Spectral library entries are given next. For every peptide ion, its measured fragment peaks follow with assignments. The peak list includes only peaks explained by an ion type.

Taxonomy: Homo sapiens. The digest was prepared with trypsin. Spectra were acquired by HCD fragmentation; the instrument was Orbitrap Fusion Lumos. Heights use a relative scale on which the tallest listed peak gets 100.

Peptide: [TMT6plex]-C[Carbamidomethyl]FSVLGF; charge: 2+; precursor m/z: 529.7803
893.475	15 (b6)
836.453	27 (b5)
808.457	5 (a5)
723.369	100 (b4)
705.359	21 (b4-18)
695.376	38 (a4)
624.301	86 (b3)
606.291	23 (b3-18)
596.308	8 (a3)
537.270	17 (b2)
509.276	5 (a2)
390.201	17 (b1)
362.205	3 (a1)
336.192	3 (y3)
230.170	20 (whole tag)
223.107	39 (y2)
171.113	6 (internal-LG)
166.086	52 (y1)
143.118	3 (internal-LG-28)
120.080	48 (immonium F)
Confidence in the match: very high

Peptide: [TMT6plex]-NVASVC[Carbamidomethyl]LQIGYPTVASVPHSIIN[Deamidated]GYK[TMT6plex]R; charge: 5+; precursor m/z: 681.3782
1414.787	12 (y10)
1101.587	14 (b8)
985.062	20 (y16^2)
973.535	9 (b7)
936.530	15 (y15^2)
886.003	22 (y14^2)
860.452	40 (b6)
836.470	32 (y13^2)
800.951	22 (y12^2)
757.434	8 (y11^2)
752.459	13 (y4)
707.904	100 (y10^2)
700.418	28 (b5)
698.899	7 (y10-18^2)
659.388	7 (y9^2)
657.042	12 (y16^3)
601.350	28 (b4)
583.341	10 (b4-18)
514.319	10 (b3)
376.735	13 (y4^2)
230.170	21 (whole tag)
201.123	9 (internal-TV)
199.107	6 (internal-PT)
175.119	25 (y1)
173.129	8 (internal-TV-28)
171.113	9 (internal-VA)
136.075	41 (immonium Y)
110.071	16 (immonium H)
Confidence in the match: very high